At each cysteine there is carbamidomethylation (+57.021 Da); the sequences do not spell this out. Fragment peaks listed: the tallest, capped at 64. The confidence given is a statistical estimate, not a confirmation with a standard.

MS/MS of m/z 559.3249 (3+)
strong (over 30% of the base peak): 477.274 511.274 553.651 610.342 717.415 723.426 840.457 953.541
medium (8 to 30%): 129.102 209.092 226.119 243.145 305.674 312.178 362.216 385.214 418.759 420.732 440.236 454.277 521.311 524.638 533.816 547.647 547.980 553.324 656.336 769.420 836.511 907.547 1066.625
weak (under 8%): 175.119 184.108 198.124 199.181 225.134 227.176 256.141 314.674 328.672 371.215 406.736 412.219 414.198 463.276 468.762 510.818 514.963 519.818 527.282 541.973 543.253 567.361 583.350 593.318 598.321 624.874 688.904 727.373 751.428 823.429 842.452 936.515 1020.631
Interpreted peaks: y1 = 175.119, y2 = 312.178, y3 = 440.236, y4 = 511.274, y4^2+ = 256.141, y5 = 610.342, y5^2+ = 305.674, y6 = 723.426, y6^2+ = 362.216, y7 = 836.511, y7^2+ = 418.759, y8 = 907.547, y8^2+ = 454.277, y9 = 1020.631, y9^2+ = 510.818, y10^2+ = 567.361, y11^2+ = 624.874, y12^2+ = 688.904, y13^2+ = 717.415, y14^3+ = 521.311, b2 = 243.145, b5 = 543.253, b6 = 656.336, b6^2+ = 328.672, b7 = 769.420, b7^2+ = 385.214, b8 = 840.457, b8^2+ = 420.732, b9 = 953.541, b9^2+ = 477.274, b10 = 1066.625, b10^2+ = 533.816, b11^2+ = 583.350, b14^2+ = 751.428, y5-17 = 593.318, b2-18 = 225.134, b2-17 = 226.119, b8-17 = 823.429, b8-17^2+ = 412.219, b9-17 = 936.515, b9-17^2+ = 468.762, p-18^3+ = 553.324, p-17^3+ = 553.651, internal LL-28 = 199.181, internal LL = 227.176, internal GQDL = 414.198
Proposed peptides:
1. NKGQDLLALIVAQHR	0.98
Cleavages seen: 14 of 14 | Measured neutral mass: 1674.953 Da | Stretches of unproven order: none

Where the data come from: Fragmentation technique: HCD. The peptides are synthetic standards.